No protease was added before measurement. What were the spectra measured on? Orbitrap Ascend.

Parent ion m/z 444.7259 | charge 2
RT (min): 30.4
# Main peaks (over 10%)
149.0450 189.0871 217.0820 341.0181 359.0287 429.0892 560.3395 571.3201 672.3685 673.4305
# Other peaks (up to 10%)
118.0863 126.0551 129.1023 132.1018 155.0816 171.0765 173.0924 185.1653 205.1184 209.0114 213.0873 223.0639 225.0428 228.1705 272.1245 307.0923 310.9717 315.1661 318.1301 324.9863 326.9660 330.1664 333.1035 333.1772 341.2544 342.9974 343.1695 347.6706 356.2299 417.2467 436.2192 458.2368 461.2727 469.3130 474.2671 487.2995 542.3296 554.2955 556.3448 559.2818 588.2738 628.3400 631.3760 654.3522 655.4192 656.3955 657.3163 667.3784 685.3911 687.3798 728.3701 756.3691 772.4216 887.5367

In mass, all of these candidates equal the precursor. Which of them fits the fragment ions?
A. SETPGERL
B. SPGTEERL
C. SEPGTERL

Choice A (SETPGERL). b and y ions that find a matching peak: 7 for A, 2 for B and 4 for C.

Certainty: 99%
Labelled peaks:
132.1018	y(1)
189.0871	a(2)
217.0820	b(2)
318.1301	b(3)
417.2467	y(3)
474.2671	y(4)
554.2955	y(5)-NH3
571.3201	y(5)
654.3522	y(6)-H2O
672.3685	y(6)